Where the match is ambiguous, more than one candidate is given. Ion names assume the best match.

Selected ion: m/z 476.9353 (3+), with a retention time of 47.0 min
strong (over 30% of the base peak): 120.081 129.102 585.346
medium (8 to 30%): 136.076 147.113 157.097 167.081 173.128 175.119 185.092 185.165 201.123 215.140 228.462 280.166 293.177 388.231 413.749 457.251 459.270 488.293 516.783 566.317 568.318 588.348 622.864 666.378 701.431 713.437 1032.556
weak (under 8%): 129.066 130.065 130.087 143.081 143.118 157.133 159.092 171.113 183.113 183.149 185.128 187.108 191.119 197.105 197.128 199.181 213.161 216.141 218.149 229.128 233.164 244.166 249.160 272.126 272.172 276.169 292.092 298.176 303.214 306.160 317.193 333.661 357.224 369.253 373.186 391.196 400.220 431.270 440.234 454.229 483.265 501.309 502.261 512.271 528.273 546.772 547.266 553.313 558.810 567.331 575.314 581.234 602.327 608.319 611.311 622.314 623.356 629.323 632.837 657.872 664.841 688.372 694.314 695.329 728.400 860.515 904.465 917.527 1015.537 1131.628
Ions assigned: y1 +K (147.11); y2 +R (303.21); y3 +Q (431.27); y3^2+ (216.14); y4 +G (488.29); y5 +P (585.35); y5^2+ (293.18); y6 +K (713.44); y6^2+ (357.22); y7 +F (860.52); y8 +G (917.53); y8^2+ (459.27); y9 +D (1032.56); y9^2+ (516.78); y10 +V (1131.63); y10^2+ (566.32); y11^2+ +L (622.86); y12^2+ +S (666.38); b2 +PS (185.09); b3 +L (298.18); b5 +VD (512.27); y1-H2O (129.10); y1-NH3 (130.09); y5-NH3 (568.32); y9-NH3 (1015.54); b2-H2O (167.08); b3-H2O (280.17); b12-H2O^2+ (632.84); a2 (157.10); int SL-CO (173.13); int SL-H2O (183.11); int LV-CO (185.17); int SL (201.12); int LV (213.16); int VDG (272.13); int FK (276.17); immonium F (120.08)
Rank 1: PSLVDGFKPGQRK
Chance of being right: 99%
PTMs: none
Chemical formula: C64H105N19O18
Precursor error: -3.1 ppm
Bond coverage: 12 of 12

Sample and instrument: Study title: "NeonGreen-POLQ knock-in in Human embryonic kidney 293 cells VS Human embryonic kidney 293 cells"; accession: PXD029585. Sample origin: Homo sapiens. The sample: strain: HEK-293T; material: nuclear extract; extract: mNeonGreen-Trap immunoprecipitation. The protease used was trypsin. MS/MS on Orbitrap Exploris 480, fragmentation by HCD.